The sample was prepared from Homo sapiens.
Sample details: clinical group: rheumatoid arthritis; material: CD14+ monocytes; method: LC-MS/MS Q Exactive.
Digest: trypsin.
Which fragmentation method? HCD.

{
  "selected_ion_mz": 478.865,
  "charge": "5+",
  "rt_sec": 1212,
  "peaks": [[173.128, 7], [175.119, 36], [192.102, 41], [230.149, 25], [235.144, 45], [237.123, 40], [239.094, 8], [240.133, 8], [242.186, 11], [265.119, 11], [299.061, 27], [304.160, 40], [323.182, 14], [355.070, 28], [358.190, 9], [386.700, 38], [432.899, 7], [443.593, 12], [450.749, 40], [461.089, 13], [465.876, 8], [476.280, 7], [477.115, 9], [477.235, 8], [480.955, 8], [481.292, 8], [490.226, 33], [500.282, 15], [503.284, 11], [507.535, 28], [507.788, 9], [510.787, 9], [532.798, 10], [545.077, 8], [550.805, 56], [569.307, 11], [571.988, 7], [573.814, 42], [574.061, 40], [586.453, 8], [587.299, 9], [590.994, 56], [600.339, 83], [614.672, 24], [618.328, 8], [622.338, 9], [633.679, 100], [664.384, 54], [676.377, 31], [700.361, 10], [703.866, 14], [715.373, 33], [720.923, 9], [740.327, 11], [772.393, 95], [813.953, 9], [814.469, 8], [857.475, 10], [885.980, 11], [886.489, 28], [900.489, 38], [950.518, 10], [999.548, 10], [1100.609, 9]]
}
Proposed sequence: VYTKGAGSGELKVTVKGPKGEER - secure
Mods: none | Chemical formula: C104H176N30O34 | Protein: Filamin-A (FLNA, P21333) | Organism: Homo sapiens | Observed mass: 2389.289 Da | Residues whose order the peaks leave open: V1-T3, G9-E10, P18-K19, G20-E21
Fragment assignments: 175.119 (y1) | 230.149 (internal-TK) | 235.144 (a2) | 237.123 (internal-YT-CO) | 242.186 (internal-LK) | 265.119 (internal-YT) | 304.160 (y2) | 358.190 (y6++) | 386.700 (y7++) | 450.749 (y8++) | 480.955 (y13+++) | 481.292 (y13+++ M+1) | 490.226 (y4) | 500.282 (y9++) | 550.805 (y10++) | 571.988 (y16+++) | 590.994 (y17+++) | 600.339 (y11++) | 614.672 (y18+++) | 633.679 (y19+++) | 664.384 (y12++) | 676.377 (y20+++) | 715.373 (y6) | 720.923 (y13++) | 772.393 (y7) | 813.953 (y15++) | 857.475 (y16++) | 885.980 (y17++) | 900.489 (y8) | 999.548 (y9) | 1100.609 (y10)